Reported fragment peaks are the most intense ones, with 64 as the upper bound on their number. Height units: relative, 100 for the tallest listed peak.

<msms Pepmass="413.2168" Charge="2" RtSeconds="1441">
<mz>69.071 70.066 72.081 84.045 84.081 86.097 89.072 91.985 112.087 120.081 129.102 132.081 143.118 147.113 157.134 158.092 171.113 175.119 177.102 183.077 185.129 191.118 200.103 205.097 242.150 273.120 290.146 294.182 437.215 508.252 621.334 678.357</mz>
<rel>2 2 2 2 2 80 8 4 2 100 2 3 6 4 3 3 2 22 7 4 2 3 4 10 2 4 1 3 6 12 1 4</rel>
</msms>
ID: FGIAFDR
How sure: 0.99
Modifications: none | Theoretical neutral mass: 824.4181 Da | Share of listed intensity explained: 86% | Protein: Diaminopimelate decarboxylase (lysA, A0A289G8M2) | Location: 172-178 | Organism: Vibrio anguillarum
Explained peaks: imm L/I (86.097); imm R-NH3 (112.087); imm F (120.081); GI-CO internal (143.118); IA-CO internal (157.134); y1-NH3 (158.092); GI internal (171.113); y1 (175.119); a2 (177.102); IA internal (185.129); b2 (205.097); GIA internal (242.150); y2-NH3 (273.120); y2 (290.146); y3 (437.215); y4 (508.252); y5 (621.334); y6 (678.357)

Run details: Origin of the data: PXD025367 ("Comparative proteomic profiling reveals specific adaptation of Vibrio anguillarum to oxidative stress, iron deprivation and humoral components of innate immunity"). Sample organism: Vibrio anguillarum. Digestion enzyme: trypsin. Measured on Q Exactive (HCD).